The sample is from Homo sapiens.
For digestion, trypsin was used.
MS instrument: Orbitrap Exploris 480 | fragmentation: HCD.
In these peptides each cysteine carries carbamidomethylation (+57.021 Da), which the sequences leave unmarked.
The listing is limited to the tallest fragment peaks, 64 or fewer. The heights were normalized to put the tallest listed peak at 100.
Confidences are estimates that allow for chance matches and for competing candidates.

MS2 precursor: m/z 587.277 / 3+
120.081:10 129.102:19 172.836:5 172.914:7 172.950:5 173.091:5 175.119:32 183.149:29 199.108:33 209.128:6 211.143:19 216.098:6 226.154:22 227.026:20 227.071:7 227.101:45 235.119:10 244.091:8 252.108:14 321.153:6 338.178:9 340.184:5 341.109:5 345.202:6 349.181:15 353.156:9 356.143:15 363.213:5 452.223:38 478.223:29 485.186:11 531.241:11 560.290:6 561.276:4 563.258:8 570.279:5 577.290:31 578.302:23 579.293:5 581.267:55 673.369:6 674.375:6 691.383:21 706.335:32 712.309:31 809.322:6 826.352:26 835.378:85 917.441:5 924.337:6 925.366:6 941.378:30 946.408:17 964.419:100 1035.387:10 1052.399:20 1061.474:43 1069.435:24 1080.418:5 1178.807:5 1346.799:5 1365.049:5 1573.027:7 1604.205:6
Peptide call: KPHNTIQDNMENYR, secure, 99%
Modifications: none
Formula: C73H114N24O25S
Monoisotopic mass: 1758.8108 Da
Share of listed intensity explained: 37%
Residues whose order the peaks leave open: K1-P2, N4-T5
Peak assignments: 175.119 y1; 209.128 b2-NH3; 226.154 b2; 321.153 y2-NH3; 338.178 y2; 345.202 b3-H2O; 353.156 internal HNT; 363.213 b3; 452.223 y3; 560.290 b5-H2O; 561.276 b5-NH3; 563.258 y4-H2O; 578.302 b5; 581.267 y4; 673.369 b6-H2O; 691.383 b6; 712.309 y5; 809.322 y6-NH3; 826.352 y6; 917.441 b8-NH3; 924.337 y7-NH3; 941.378 y7; 1052.399 y8-NH3; 1069.435 y8
Another precursor seems to contribute: LPEEEVESSR (2+, m/z 587.78): 211.143 b2; 340.184 b3; 349.181 y3; 478.223 y4; 577.290 y5; 706.335 y6; 835.378 y7; 964.419 y8; 1061.474 y9